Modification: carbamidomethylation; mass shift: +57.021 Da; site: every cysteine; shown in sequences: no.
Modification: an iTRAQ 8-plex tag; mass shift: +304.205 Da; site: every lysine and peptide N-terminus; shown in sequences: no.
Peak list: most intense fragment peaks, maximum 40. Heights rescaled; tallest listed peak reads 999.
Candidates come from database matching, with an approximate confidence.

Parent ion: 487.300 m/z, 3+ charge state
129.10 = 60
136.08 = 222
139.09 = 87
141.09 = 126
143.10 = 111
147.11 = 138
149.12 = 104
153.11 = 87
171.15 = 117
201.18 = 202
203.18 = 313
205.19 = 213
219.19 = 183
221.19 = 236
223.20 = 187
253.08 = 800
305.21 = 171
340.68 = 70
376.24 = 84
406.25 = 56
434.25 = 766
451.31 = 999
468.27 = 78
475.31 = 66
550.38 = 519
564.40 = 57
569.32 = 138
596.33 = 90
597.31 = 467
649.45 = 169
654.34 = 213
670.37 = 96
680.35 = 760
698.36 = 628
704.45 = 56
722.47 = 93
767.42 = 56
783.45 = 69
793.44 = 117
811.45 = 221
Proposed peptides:
  EYTIVVK (confidence 60%)
  EYTLVVK (confidence 40%)
Peak annotations, assuming the first: 451.31 y1, 434.25 b1, 680.35 b3-H2O, 698.36 b3, 550.38 y2, 597.31 b2, 136.08 Y immonium, 811.45 b4, 649.45 y3, 569.32 a2, 793.44 b4-H2O, 670.37 a3, 783.45 a4, 406.25 a1

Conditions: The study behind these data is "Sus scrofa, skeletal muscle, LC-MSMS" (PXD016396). The sample was prepared from Sus scrofa domesticus. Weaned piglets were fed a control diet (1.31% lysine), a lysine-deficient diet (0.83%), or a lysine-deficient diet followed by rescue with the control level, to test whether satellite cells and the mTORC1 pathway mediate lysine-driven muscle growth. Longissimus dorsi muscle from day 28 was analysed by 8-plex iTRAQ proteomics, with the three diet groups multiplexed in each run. Sample details: run type: fraction series; strain: Duroc x Landrace x Large White crossbred; material: longissimus dorsi skeletal muscle; multiplexed diets: control (1.31% lysine), lysine deficiency (0.83% lysine), lysine rescue, pooled reference; fraction: 14. The proteins had been digested by trypsin. Which instrument and fragmentation? Orbitrap Fusion and HCD.